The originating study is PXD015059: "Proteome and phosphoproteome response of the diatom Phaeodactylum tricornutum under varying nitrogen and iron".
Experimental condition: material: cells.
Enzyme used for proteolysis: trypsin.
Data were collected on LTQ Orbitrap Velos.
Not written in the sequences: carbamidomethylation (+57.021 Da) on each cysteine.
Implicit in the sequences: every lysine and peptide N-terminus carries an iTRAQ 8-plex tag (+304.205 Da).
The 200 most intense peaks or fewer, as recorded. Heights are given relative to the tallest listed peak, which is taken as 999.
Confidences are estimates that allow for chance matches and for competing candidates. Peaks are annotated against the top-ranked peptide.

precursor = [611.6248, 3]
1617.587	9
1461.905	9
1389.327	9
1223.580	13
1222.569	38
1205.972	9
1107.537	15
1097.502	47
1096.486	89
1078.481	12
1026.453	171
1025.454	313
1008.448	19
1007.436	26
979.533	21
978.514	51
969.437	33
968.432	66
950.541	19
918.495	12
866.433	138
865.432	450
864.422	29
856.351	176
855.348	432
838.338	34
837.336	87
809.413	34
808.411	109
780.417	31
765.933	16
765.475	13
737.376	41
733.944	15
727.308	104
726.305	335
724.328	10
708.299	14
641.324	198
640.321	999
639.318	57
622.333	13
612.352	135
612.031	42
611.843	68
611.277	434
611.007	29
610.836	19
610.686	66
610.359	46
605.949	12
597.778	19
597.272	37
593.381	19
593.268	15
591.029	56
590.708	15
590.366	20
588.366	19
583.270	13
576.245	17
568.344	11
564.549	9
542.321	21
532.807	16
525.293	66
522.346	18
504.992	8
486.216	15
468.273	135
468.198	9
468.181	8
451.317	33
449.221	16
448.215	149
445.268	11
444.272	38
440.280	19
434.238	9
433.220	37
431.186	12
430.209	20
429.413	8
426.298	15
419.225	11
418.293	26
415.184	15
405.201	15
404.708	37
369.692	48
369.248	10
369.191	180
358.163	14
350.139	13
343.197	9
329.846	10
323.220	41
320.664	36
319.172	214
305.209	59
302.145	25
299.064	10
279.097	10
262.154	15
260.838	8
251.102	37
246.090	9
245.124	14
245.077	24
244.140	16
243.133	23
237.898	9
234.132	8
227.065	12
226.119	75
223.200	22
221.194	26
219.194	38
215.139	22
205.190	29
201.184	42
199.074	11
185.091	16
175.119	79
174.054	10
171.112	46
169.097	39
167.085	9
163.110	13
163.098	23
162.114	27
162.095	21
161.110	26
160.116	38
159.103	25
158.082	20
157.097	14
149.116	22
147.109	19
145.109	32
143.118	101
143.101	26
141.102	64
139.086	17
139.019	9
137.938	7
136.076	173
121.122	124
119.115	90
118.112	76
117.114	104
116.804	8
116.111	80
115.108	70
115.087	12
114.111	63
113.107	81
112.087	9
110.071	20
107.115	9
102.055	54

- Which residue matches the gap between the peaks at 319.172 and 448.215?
  A residue mass of 129.043, that of glutamine (Q) with deamidation, matches the observed gap of 129.043.

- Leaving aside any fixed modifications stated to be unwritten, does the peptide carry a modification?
  Yes, this peptide has deamidation on Q11.

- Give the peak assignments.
  102.055 is imm(E) | 112.087 is imm(R-NH3) | 113.107 is tag reporter | 114.111 is tag reporter | 115.108 is tag reporter | 116.111 is tag reporter | 117.114 is tag reporter | 118.112 is tag reporter | 119.115 is tag reporter | 121.122 is tag reporter | 136.076 is imm(Y) | 141.102 is int. PA-CO | 143.118 is int. GL-CO | 169.097 is int. PA | 171.112 is int. GL | 175.119 is y1 | 215.139 is int. LE-CO | 226.119 is int. PAG | 227.065 is int. ED-H2O | 243.133 is int. LE | 244.140 is y2-H2O | 245.077 is int. ED | 245.124 is y2-NH3 | 251.102 is int. DY-CO | 262.154 is y2 | 279.097 is int. DY | 302.145 is y3-NH3 | 305.209 is whole tag | 319.172 is y3 | 358.163 is int. LED | 415.184 is int. GLED | 430.209 is y4-H2O | 431.186 is y4-NH3 | 440.280 is a1 | 448.215 is y4 | 449.221 is y4 isotope | 468.273 is b1 | 525.293 is b2 | 583.270 is int. PAGLED | 593.268 is y5-H2O | 597.272 is y11++ | 597.778 is y11++ isotope | 605.949 is p-NH3+++ | 640.321 is b3 | 641.324 is b3 isotope | 708.299 is y6-H2O | 726.305 is y6 | 727.308 is y6 isotope | 737.376 is b4 | 780.417 is a5 | 808.411 is b5 | 809.413 is b5 isotope | 837.336 is y7-H2O | 838.338 is y7-H2O isotope | 855.348 is y7 | 856.351 is y7 isotope | 865.432 is b6 | 866.433 is b6 isotope | 968.432 is y8 | 969.437 is y8 isotope | 978.514 is b7 | 1007.436 is y9-H2O | 1008.448 is y9-H2O isotope | 1025.454 is y9 | 1026.453 is y9 isotope | 1078.481 is y10-H2O | 1096.486 is y10 | 1222.569 is b9 | 1223.580 is b9 isotope

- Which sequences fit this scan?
  YGDPAGLEDYQ[Deamidated]GSR 99%

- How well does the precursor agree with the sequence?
  The m/z should be 611.6250 in theory, so the error is -0.3 ppm.

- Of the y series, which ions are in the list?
  y1, y2, y3, y4, y6, y7, y8, y9, y10 and y11.